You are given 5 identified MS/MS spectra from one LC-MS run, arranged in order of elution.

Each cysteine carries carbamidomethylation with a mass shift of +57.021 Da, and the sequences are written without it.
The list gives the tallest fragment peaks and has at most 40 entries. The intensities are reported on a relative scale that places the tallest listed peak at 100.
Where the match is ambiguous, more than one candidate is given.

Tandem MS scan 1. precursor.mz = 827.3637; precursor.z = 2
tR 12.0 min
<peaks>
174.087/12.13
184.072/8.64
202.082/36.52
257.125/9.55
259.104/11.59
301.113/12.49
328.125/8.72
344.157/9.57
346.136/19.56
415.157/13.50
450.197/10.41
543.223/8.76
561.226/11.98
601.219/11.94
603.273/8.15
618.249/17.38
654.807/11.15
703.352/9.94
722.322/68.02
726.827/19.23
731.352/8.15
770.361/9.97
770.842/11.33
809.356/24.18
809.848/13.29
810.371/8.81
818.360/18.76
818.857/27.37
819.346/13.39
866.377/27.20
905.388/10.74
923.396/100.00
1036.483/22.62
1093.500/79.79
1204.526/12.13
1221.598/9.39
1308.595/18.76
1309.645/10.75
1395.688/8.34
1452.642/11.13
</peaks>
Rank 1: NSGSSQGLGGSPGSHSHT
Assignment confidence: 99%
Fragment ions:
257.125 y2
344.157 y3
722.322 y7
809.356 y8
866.377 y9
923.396 y10
1036.483 y11
1093.500 y12
1308.595 y14
654.807 y14++
1452.642 y16
726.827 y16++
202.082 b2
259.104 b3
346.136 b4
561.226 b6
618.249 b7
905.388 y10-H2O
1204.526 y13-NH3
184.072 b2-H2O
328.125 b4-H2O
415.157 b5-H2O
543.223 b6-H2O
601.219 b7-NH3
174.087 a2
818.360 p-H2O++
818.857 p-NH3++

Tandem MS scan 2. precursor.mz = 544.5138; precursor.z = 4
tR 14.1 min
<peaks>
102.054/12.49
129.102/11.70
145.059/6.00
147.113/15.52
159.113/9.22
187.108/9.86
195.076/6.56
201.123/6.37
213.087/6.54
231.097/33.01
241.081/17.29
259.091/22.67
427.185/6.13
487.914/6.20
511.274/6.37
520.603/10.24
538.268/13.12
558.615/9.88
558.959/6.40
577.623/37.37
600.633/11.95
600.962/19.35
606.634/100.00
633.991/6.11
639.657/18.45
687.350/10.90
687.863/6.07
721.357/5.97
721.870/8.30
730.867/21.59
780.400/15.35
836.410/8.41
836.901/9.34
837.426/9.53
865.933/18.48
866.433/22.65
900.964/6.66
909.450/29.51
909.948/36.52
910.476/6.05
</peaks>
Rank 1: EEVSGNVSPGTRREYHTEK
Assignment confidence: 90%
Fragment ions:
147.113 y1
687.350 y11++
730.867 y12++
780.400 y13++
520.603 y13+++
837.426 y14++
558.615 y14+++
865.933 y15++
577.623 y15+++
909.450 y16++
606.634 y16+++
639.657 y17+++
259.091 b2
129.102 y1-H2O
241.081 b2-H2O
427.185 b4-H2O
102.054 a1
231.097 a2
145.059 int(SG)
159.113 int(VS-CO)
187.108 int(VS)
866.433 y15++ isotope
909.948 y16++ isotope

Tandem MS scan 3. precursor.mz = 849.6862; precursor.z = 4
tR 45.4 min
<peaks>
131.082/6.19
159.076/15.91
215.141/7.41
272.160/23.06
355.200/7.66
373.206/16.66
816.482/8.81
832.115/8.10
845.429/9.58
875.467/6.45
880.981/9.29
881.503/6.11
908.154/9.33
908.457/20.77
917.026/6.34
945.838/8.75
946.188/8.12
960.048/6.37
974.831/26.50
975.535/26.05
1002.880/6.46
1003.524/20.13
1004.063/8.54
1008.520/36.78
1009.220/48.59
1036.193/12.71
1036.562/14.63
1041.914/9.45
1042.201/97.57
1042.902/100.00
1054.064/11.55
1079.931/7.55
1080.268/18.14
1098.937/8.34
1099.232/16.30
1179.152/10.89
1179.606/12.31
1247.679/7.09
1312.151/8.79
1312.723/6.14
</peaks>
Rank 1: TGITTSIVEHSYTSSAEAEASRLTATSIDRLK
Assignment confidence: 90%
Fragment ions:
880.981 y16++
1003.524 y19++
1054.064 y20++
1312.151 y24++
945.838 y26+++
974.831 y27+++
1008.520 y28+++
1042.201 y29+++
159.076 b2
272.160 b3
373.206 b4
355.200 b4-H2O
131.082 a2
845.429 p-NH3++++
215.141 int(IT)

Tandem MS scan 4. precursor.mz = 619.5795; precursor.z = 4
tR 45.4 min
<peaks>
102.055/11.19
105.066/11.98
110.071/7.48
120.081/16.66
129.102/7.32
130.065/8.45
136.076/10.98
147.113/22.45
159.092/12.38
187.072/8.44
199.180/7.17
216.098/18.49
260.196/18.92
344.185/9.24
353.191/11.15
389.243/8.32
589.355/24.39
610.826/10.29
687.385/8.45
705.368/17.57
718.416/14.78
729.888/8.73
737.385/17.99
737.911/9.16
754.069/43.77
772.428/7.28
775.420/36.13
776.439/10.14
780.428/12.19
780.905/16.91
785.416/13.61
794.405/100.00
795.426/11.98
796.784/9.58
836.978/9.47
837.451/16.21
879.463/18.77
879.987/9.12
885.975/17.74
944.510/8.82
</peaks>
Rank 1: SQFRVSPLDRTWNLGETVELK
Assignment confidence: 99%
Fragment ions:
147.113 y1
260.196 y2
389.243 y3
589.355 y5
775.420 y7
780.905 y13++
837.451 y14++
885.975 y15++
754.069 y19+++
216.098 b2
705.368 b6
353.191 b6++
737.385 b12++
794.405 b13++
879.463 b15++
129.102 y1-H2O
344.185 b6-H2O++
187.072 int(GE)
102.055 imm. E
120.081 imm. F
159.092 imm. W

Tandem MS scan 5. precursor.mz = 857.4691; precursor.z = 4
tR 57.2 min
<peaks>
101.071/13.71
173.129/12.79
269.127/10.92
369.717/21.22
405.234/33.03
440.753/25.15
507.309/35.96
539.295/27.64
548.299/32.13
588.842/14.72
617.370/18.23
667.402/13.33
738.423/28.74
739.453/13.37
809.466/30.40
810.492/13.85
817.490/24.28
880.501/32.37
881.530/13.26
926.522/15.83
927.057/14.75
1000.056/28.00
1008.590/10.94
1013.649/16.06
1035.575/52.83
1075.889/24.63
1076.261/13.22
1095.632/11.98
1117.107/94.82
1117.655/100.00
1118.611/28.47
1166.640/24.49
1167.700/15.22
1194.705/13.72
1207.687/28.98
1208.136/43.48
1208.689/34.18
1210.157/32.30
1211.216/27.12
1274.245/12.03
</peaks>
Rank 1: (ac)-ARLAAAAAAAQSVYAFSARPLAGGEPVSLGSLRGK
Assignment confidence: 90%
Fragment ions:
617.370 y6
817.490 y8
507.309 y10++
926.522 y19++
1000.056 y20++
1035.575 y21++
1117.107 y22++
1166.640 y23++
1210.157 y24++
738.423 b8
369.717 b8++
809.466 b9
405.234 b9++
880.501 b10
440.753 b10++
548.299 b12++
539.295 b12-H2O++
101.071 imm. Q

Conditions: In terms of species, the sample is from Homo sapiens. Fragmentation was carried out by HCD.